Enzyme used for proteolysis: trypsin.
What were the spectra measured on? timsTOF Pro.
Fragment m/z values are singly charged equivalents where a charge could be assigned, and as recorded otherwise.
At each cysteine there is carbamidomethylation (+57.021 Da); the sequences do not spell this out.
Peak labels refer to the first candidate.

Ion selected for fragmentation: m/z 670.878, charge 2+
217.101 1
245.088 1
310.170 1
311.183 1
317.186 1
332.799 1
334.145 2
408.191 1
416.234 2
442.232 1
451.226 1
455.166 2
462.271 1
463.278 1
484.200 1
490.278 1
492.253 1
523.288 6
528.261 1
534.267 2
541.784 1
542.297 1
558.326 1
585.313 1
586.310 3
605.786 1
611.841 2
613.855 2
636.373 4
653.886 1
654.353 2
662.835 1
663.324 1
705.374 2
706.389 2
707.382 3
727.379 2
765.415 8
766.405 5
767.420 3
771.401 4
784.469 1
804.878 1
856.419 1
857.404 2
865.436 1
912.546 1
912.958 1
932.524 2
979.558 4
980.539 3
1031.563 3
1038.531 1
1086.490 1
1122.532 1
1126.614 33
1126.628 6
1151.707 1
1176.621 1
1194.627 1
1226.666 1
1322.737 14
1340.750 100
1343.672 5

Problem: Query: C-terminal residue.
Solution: K, lysine.

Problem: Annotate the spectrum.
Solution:
y2 310.170
y4 523.288
y5 636.373
y6 765.415
y7 979.558
y7(2+) 490.278
y8 1126.614
b5 705.374
b7 932.524
b8 1031.563
b9 1194.627
y9-NH3(2+) 611.841
b4-H2O 558.326
b9-H2O 1176.621
prec 1340.750

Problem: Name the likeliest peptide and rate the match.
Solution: TLFK[+86.0368]EINVYK
Posterior probability: 0.90

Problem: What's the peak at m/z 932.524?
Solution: The ion observed at m/z 932.524 is b7. It represents the first 7 residues (TLFKEIN), charge 1+.

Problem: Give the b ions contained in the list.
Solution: b5, b7, b8 and b9.

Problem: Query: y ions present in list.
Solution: y2, y4, y5, y6, y7 and y8.

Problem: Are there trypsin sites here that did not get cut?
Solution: Missed sites: 0.